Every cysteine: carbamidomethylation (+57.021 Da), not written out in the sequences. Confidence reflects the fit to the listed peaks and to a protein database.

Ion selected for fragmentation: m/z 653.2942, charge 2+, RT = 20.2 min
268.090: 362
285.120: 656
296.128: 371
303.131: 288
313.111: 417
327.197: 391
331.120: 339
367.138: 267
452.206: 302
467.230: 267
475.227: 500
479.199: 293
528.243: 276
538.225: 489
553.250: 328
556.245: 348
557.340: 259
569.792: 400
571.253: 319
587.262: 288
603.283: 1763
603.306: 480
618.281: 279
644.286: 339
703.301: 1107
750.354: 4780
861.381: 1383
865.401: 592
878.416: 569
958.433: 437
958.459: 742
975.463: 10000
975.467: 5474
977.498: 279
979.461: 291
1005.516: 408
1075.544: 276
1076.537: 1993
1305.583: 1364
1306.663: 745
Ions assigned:
303.131	a(4)
313.111	b(4)-H2O
331.120	b(4)
475.227	y(4)
528.243	y(5)-H2O
538.225	b(6)-H2O
556.245	b(6)
587.262	y(11)-H2O++
603.283	y(6)
644.286	p-H2O++
703.301	b(7)
750.354	y(7)
861.381	y(8)-NH3
878.416	y(8)
958.433	y(9)-NH3
975.463	y(9)
1305.583	p
Likeliest peptide: GGSEPQFGAANDR, 90%
Modifications: none
Elemental formula: C53H80N18O21
Monoisotopic mass: 1304.5745 Da
Mass error: -0.5 ppm
Share of listed intensity explained: 61%
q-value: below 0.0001
Protein match: TolB protein (CCNA_00115, A0A0H3C2S9)
Location: 518-530
Species: Caulobacter vibrioides
Observed mass: 1304.574 Da

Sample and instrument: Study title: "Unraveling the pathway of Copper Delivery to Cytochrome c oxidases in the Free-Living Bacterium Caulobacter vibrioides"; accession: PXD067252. Organism of origin: Caulobacter vibrioides NA1000. Sample details: strain: NA1000; material: whole cells. Proteolytic enzyme: trypsin. Tandem mass spectra were obtained on timsTOF Pro.